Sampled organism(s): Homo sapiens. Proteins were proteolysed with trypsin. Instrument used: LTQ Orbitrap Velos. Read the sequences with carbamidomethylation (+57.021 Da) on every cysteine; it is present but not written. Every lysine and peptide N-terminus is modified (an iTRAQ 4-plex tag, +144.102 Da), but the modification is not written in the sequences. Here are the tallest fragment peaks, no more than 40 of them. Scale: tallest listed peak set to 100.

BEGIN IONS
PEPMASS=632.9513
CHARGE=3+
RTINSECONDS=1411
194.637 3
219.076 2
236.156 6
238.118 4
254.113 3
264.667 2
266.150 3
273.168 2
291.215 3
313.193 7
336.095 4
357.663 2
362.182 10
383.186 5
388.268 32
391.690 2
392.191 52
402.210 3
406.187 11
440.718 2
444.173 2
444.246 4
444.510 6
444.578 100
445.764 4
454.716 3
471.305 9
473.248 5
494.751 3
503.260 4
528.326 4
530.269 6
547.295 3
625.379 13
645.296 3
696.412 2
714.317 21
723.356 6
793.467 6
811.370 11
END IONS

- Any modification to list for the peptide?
  Yes. Reportable: phosphorylation on S6 and phosphorylation on T13.

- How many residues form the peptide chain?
  15 residues in total.

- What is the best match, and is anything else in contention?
  1) QEAGDS(ph)PPPAPGT(ph)PK: 0.99

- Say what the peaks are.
  194.637 is y2^2+ | 236.156 is y3-98^2+ | 264.667 is y4-98^2+ | 266.150 is int PPA | 273.168 is b1 | 291.215 is y1 | 313.193 is y5-98^2+ | 336.095 is int PGT(ph) | 362.182 is y5^2+ | 388.268 is y2 | 402.210 is b2 | 445.764 is y8-98^2+ | 471.305 is y3-98 | 473.248 is b3 | 494.751 is y8^2+ | 528.326 is y4-98 | 530.269 is b4 | 625.379 is y5-98 | 645.296 is b5 | 696.412 is y6-98 | 714.317 is b6-98 | 723.356 is y5 | 793.467 is y7-98 | 811.370 is b7-98

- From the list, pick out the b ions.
  b1, b2, b3, b4 and b5.

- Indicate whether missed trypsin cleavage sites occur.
  There are none.

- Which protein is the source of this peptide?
  Transcription initiation factor TFIID subunit 6 (TAF6, P49848), residues 648 to 662.